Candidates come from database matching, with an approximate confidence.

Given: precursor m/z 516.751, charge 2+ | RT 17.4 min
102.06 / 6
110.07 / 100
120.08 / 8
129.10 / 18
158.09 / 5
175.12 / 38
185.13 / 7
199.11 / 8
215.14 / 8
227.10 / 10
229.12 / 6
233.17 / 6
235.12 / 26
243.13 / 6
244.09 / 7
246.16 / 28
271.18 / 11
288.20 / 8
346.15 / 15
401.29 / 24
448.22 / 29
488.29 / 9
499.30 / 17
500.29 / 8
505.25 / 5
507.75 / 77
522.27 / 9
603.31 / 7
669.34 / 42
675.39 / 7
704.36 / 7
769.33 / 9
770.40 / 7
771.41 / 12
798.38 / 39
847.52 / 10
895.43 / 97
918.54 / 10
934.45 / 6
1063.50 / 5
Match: HPEFFEAR (firm)
PTMs: none | Elemental formula: C48H65N13O13 | Share of listed intensity explained: 72% | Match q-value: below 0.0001 | Order not shown by the fragments: F5-E6
Assigned peaks: {"immonium E": 102.06, "immonium H": 110.07, "immonium F": 120.08, "y1-17": 158.09, "y1": 175.12, "int. PE-28": 199.11, "int. PE": 227.10, "b2": 235.12, "y2": 246.16, "b3-18": 346.15, "y7(2+)": 448.22, "p-18(2+)": 507.75, "y4": 522.27, "y5": 669.34, "b6-18": 769.33, "y6": 798.38, "y7": 895.43}

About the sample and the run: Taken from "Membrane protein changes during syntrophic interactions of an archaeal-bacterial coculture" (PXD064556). Species in the dataset: Nitratidesulfovibrio vulgaris str. Hildenborough and Methanococcus maripaludis S2. Sample conditions: material: whole cells; medium: CCMA medium, anaerobic, 37 °C; time: stationary phase. The protein sample was treated with trypsin for digestion. The measurements used Orbitrap Exploris 480 as the mass spectrometer and HCD for fragmentation.